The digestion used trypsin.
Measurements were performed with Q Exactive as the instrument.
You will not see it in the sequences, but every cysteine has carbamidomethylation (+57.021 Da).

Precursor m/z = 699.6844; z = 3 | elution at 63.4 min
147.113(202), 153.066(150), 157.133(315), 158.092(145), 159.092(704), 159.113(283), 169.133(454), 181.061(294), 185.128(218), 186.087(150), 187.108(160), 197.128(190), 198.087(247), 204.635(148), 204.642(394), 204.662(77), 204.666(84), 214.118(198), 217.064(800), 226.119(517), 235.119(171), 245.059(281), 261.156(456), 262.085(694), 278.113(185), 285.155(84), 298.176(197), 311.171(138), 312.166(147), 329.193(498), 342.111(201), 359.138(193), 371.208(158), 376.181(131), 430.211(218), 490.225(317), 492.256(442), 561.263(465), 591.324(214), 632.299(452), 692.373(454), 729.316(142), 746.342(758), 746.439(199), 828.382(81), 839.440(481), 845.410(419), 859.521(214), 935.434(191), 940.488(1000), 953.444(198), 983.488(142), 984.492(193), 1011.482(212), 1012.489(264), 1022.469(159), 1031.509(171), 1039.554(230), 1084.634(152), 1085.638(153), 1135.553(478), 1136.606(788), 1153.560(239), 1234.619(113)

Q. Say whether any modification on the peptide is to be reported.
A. No modifications to list.

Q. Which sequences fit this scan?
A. LAWVGHDSSISVVNAANDNK (0.99)

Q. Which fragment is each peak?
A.
- y7, 746.342
- imm(W), 159.092
- b11-H2O, 1135.553
- y5, 561.263
- y2, 261.156
- y6, 632.299
- y8, 845.410
- y4, 490.225
- a2, 157.133
- b11, 1153.560
- b2, 185.128
- y1, 147.113
- b9, 953.444
- b9-H2O, 935.434
- y10, 1031.509
- b3, 371.208
- y7-NH3, 729.316
- y3, 376.181
- b12-H2O, 1234.619
- int VNA, 285.155
- y8-NH3, 828.382
Probably mixed in: ETGRNPDVAAPQLALINTSK, 3+, precursor 699.04. Ions: y7 746.439, y8 859.521, b10 1011.482, y10 1084.634